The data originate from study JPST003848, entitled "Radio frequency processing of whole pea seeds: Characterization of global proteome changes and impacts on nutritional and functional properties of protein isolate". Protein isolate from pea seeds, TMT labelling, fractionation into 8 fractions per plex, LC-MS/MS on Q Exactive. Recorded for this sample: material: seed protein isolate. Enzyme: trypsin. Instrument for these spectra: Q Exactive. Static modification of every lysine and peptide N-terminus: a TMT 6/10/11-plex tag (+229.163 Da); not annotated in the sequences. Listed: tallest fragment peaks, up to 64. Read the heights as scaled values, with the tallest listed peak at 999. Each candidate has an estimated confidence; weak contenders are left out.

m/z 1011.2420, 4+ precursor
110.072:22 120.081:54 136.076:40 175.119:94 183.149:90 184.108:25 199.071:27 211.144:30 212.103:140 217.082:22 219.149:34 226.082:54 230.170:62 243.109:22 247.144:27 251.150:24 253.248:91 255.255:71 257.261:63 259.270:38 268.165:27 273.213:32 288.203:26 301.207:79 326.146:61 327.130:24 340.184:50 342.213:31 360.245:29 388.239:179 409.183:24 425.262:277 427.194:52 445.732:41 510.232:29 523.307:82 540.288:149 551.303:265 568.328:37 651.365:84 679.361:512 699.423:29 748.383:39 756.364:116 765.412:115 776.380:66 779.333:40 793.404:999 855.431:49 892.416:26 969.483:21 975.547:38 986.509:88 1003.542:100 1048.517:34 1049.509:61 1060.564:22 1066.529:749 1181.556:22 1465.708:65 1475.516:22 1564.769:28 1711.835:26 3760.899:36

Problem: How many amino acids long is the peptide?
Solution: 35 residues long.

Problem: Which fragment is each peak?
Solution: imm(H) 110.072, imm(F) 120.081, imm(Y) 136.076, y1 175.119, int(PL-CO) 183.149, int(NP-CO) 184.108, int(SE-H2O) 199.071, int(PL) 211.144, int(NP) 212.103, int(SE) 217.082, int(FV-CO) 219.149, tag ion 230.170, int(QN) 243.109, int(FV) 247.144, int(HL) 251.150, int(PLG) 268.165, a1 273.213, y2 288.203, b1 301.207, int(PNN) 326.146, int(NDP) 327.130, a2 360.245, b2 388.239, y3 425.262, int(PNNT) 427.194, a3 523.307, y4 540.288, b3 551.303, a4 651.365, b4 679.361, y6 756.364, a5 765.412, b5-NH3 776.380, b5 793.404, y7 855.431, y8 969.483, a7 975.547, b7-NH3 986.509, b7 1003.542, y9-H2O 1048.517, y9-NH3 1049.509, b8 1060.564, y9 1066.529, y10 1181.556, y13 1465.708, y14 1564.769, y15 1711.835

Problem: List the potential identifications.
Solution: ASYQNPLGGQSENDPNNTTIFVGNLDPNVTDDHLR (confident)

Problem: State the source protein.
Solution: Polyadenylate-binding protein rbp45 (KIW84_014910, A0A9D5BPB5, Pisum sativum), residues 244 to 278.

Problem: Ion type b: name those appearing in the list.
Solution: b1, b2, b3, b4, b5, b7 and b8.

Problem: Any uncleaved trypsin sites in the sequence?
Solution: None were missed.